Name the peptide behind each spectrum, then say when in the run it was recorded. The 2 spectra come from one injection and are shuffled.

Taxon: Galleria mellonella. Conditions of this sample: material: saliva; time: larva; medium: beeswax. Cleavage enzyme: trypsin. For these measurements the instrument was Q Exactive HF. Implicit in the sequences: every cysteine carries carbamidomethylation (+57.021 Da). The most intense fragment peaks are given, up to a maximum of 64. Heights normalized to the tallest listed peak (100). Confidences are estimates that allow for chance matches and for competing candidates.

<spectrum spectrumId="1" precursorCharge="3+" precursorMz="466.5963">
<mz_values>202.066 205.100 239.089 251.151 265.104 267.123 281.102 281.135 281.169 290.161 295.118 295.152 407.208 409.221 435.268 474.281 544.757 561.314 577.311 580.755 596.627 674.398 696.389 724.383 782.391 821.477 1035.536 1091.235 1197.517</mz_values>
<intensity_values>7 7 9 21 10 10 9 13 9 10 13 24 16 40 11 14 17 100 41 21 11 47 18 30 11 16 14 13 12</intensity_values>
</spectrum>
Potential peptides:
  HLTGPAFLSWLR 99%
Explained peaks: y3+ at 474.281, y4+ at 561.314, y5+ at 674.398, y6+ at 821.477, b2+ at 251.151, b4+ at 409.221, b6+ at 577.311, b7+ at 724.383, a7+ at 696.389
tR = 55.3 min

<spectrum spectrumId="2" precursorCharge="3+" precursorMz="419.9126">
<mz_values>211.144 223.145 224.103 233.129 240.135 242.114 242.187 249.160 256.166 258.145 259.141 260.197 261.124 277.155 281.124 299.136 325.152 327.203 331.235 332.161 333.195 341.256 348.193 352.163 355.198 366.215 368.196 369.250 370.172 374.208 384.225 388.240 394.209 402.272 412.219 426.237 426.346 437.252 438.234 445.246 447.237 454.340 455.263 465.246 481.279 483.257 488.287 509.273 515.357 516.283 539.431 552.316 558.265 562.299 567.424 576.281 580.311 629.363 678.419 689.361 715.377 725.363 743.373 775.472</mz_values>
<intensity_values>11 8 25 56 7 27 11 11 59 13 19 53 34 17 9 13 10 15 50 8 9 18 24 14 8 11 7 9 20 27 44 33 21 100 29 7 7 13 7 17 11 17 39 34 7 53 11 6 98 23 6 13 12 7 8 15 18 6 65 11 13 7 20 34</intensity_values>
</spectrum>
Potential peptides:
  GPSGLAPYLAALK 99%
Explained peaks: y2+ at 260.197, y3+ at 331.235, y4+ at 402.272, y5+ at 515.357, y6+ at 678.419, y7+ at 775.472, y7++ at 388.240, b3+ at 242.114, b4+ at 299.136, b5+ at 412.219, b6+ at 483.257, b7+ at 580.311, b8+ at 743.373, y2-H2O+ at 242.187, b3-H2O+ at 224.103, b4-H2O+ at 281.124, b5-H2O+ at 394.209, b6-H2O+ at 465.246, b7-H2O+ at 562.299, b8-H2O+ at 725.363, a5+ at 384.225, a6+ at 455.263, a7+ at 552.316, a8+ at 715.377, precursor++ at 629.363, int. PY-CO at 233.129, int. SGL-H2O at 240.135, int. YL-CO at 249.160, int. LAA at 256.166, int. SGL at 258.145, int. PY at 261.124, int. YL at 277.155, int. APY at 332.161, int. YLA at 348.193, int. PSGL at 355.198, int. LAAL at 369.250, int. PYL at 374.208, int. PSGLA at 426.237, int. LAPY at 445.246, int. PYLAA at 516.283
tR = 49.9 min